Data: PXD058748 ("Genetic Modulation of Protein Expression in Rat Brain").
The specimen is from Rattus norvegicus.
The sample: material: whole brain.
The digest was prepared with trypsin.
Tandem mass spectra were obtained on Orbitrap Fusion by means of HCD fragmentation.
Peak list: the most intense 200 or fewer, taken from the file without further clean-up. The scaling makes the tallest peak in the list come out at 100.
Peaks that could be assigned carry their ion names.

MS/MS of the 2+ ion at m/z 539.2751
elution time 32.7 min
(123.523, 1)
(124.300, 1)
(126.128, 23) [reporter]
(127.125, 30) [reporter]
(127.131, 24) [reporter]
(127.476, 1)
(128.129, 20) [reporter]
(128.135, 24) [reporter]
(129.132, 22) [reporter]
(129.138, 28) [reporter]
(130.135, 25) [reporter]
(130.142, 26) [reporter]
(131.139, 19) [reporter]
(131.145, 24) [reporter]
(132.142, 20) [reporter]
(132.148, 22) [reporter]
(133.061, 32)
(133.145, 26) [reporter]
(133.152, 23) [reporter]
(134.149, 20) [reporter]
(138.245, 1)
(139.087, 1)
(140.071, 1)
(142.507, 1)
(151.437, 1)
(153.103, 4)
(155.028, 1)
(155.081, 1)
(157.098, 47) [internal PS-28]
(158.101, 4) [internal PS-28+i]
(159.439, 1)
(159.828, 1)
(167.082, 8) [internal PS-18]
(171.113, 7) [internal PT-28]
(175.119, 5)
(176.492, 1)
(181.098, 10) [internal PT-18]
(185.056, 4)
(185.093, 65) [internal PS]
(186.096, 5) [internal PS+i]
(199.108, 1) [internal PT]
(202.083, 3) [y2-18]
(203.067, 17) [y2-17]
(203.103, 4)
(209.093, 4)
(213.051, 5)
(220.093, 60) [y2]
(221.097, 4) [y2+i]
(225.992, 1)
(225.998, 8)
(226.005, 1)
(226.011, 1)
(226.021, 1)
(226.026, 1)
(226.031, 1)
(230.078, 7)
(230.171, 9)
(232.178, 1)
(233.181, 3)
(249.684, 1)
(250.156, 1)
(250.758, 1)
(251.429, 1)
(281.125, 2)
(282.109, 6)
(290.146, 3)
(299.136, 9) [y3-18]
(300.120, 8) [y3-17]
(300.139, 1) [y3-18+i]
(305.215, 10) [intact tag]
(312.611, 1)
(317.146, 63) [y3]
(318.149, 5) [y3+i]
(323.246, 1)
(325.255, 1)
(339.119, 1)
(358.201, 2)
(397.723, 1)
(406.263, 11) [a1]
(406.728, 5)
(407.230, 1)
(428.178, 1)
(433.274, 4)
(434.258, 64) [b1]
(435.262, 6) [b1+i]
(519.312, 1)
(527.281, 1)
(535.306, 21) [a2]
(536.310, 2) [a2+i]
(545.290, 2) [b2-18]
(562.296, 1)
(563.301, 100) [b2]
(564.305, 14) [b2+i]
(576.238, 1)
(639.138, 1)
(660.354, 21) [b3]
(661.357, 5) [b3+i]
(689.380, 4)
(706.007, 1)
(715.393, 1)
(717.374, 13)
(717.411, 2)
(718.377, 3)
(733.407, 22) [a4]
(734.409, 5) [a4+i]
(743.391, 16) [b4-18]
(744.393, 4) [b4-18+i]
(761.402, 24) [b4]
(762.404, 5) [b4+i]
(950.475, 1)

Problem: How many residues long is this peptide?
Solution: It contains 7 residues.

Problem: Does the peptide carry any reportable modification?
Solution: Yes. To report: a TMTpro tag on the N-terminus.

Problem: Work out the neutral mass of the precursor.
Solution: Computed: 1076.536 Da. Method: (m/z − 1.00728) × 2.

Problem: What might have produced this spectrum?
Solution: (tmtpro)-EEPTPSN
P(correct): 95%
Next best: nothing close

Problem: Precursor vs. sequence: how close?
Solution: Computed m/z 539.2728, giving +4.3 ppm error.

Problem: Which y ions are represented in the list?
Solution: y2 and y3.

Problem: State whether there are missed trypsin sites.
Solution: Zero.

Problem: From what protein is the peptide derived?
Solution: Cell cycle and apoptosis regulator 2 (Ccar2, F1LM55), residues 916 to 922 (not unique: other genes encoding it, 1).